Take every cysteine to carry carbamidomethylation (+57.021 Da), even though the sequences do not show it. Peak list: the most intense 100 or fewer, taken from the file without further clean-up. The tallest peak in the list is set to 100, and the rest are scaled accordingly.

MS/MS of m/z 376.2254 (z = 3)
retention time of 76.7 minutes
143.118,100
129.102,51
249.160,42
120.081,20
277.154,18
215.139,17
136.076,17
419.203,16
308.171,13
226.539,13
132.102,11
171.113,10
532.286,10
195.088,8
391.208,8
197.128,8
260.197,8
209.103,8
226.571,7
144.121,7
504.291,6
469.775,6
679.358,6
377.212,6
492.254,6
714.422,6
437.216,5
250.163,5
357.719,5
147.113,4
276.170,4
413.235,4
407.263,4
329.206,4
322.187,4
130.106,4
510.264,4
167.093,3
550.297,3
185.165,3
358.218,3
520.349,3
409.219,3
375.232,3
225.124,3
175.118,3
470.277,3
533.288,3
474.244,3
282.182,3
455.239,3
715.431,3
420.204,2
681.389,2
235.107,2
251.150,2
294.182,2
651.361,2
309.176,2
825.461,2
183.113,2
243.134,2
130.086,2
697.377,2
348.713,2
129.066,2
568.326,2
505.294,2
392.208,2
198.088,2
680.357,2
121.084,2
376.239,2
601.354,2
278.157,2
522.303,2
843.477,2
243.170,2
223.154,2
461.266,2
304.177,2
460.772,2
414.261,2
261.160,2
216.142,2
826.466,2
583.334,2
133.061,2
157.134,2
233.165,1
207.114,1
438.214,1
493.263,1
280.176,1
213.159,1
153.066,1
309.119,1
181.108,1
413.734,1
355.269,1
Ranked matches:
1. GIELGHIFKL (98%)
Chemical formula: C54H87N13O13
Precursor mass error: -0.2 ppm
Protein match: Proline--tRNA ligase (proS, H9UAR4)
Location: 403-412
Neutral mass: 1125.654 Da
Stretches of unproven order: G1-I2
Peaks accounted for:
- y1+ +L, 132.102
- y2+ +K, 260.197
- y3+ +F, 407.263
- y4+ +I, 520.349
- y5++ +H, 329.206
- y6+ +G, 714.422
- y6++, 357.719
- y7++ +L, 414.261
- b2+ +GI, 171.113
- b4+ +EL, 413.235
- y2-NH3+, 243.170
- y8-H2O++, 469.775
- a2+, 143.118
- internal LGH, 308.171
- internal ELGH, 437.216
- internal GHIF, 455.239
- F immonium, 120.081
- F immonium iso1, 121.084
- a2+ iso1, 144.121
- internal LGH iso1, 309.176
- y6++ iso1, 358.218
- internal ELGH iso1, 438.214
- y8-H2O++ iso1, 470.277
- y6+ iso1, 715.431

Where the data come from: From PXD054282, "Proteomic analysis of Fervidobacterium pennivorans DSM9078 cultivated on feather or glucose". The sample analysed here came from Fervidobacterium pennivorans DSM 9078. The sample: strain: DSM 9078; genome: CP003260. Enzyme used for proteolysis: trypsin. MS/MS acquired on Orbitrap Exploris 480.